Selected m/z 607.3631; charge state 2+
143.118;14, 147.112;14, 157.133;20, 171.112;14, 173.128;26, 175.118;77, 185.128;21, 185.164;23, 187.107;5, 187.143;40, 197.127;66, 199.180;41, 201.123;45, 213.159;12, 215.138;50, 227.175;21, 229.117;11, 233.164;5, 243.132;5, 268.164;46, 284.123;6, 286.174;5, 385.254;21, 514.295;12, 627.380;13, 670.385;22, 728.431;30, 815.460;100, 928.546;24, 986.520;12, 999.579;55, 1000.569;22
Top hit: LTALSTIEPLR
Estimated probability: 99%
Competing matches: -
Mods: none | Error: +3.2 ppm | Matched intensity: 75% | Bond coverage: 8 of 10 | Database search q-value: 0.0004 | Residues the ladder does not order: L1-T2, P9-L10
Marked peaks: 157.133: internal AL-CO, 173.128: internal LS-CO, 175.118: y1, 185.128: internal AL, 187.143: a2, 197.127: b2-H2O, 201.123: internal LS, 215.138: b2, 243.132: internal IE, 268.164: b3-H2O, 286.174: b3, 385.254: y3, 514.295: y4, 627.380: y5, 728.431: y6, 815.460: y7, 928.546: y8, 999.579: y9

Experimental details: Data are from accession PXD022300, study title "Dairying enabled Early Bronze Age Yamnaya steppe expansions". Experimental condition: organism: Homo sapiens; material: dental calculus (ancient). enzyme=trypsin. Data acquired on Q Exactive HF.